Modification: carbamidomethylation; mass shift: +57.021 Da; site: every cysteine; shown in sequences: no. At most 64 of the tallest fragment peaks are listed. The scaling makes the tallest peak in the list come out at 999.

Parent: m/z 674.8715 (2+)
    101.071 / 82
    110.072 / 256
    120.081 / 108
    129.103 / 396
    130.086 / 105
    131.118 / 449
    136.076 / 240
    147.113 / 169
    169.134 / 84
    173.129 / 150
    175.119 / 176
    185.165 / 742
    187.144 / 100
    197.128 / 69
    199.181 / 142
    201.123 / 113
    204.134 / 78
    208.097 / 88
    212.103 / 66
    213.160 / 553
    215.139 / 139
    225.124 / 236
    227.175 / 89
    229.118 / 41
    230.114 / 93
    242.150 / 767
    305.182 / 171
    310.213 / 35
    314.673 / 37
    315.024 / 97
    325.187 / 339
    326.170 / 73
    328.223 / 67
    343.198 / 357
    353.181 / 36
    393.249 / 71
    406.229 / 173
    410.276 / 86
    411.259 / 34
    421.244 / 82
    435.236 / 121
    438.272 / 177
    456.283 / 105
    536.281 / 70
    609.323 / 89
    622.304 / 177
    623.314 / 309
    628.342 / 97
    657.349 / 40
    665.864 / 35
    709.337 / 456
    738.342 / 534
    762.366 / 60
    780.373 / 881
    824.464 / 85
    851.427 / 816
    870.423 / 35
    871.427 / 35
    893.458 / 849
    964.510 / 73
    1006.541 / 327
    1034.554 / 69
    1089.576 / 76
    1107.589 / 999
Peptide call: LQTLLASSETTGK
Confidence in the match: 99%
Modifications: none | Chemical formula: C57H101N15O22 | Error: +2.9 ppm | Cleavages seen: 10 of 12 | Taxon: Homo sapiens | Precursor neutral mass: 1347.728 Da | Order taken from the database: L1-Q2, S8-E9
Fragment ions:
    101.071 / 82 = Imm-Q
    110.072 / 256 = ?
    120.081 / 108 = ?
    129.103 / 396 = y1-H2O
    130.086 / 105 = y1-NH3
    131.118 / 449 = ?
    136.076 / 240 = ?
    147.113 / 169 = y1
    169.134 / 84 = ?
    173.129 / 150 = ?
    175.119 / 176 = ?
    185.165 / 742 = ?
    187.144 / 100 = int. TL-CO
    197.128 / 69 = int. TL-H2O
    199.181 / 142 = int. LL-CO
    201.123 / 113 = ?
    204.134 / 78 = y2
    208.097 / 88 = ?
    212.103 / 66 = int. QT-H2O
    213.160 / 553 = ?
    215.139 / 139 = int. TL
    225.124 / 236 = b2-NH3
    227.175 / 89 = int. LL
    229.118 / 41 = ?
    230.114 / 93 = int. QT
    242.150 / 767 = b2
    305.182 / 171 = y3
    310.213 / 35 = int. TLL-H2O
    314.673 / 37 = ?
    315.024 / 97 = ?
    325.187 / 339 = b3-H2O
    326.170 / 73 = b3-NH3
    328.223 / 67 = int. TLL
    343.198 / 357 = b3
    353.181 / 36 = ?
    393.249 / 71 = ?
    406.229 / 173 = y4
    410.276 / 86 = ?
    411.259 / 34 = ?
    421.244 / 82 = ?
    435.236 / 121 = ?
    438.272 / 177 = b4-H2O
    456.283 / 105 = b4
    536.281 / 70 = ?
    609.323 / 89 = y12-H2O²⁺
    622.304 / 177 = y6
    623.314 / 309 = ?
    628.342 / 97 = ?
    657.349 / 40 = ?
    665.864 / 35 = precursor-H2O²⁺
    709.337 / 456 = y7
    738.342 / 534 = ?
    762.366 / 60 = y8-H2O
    780.373 / 881 = y8
    824.464 / 85 = ?
    851.427 / 816 = ?
    870.423 / 35 = ?
    871.427 / 35 = ?
    893.458 / 849 = y9
    964.510 / 73 = ?
    1006.541 / 327 = y10
    1034.554 / 69 = ?
    1089.576 / 76 = y11-H2O
    1107.589 / 999 = y11

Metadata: The sample was prepared from Homo sapiens. Recorded for this sample: material: kidney tissue; method: LC-MS/MS, Q Exactive HF. Proteins were proteolysed with trypsin. How were the ions fragmented? By HCD.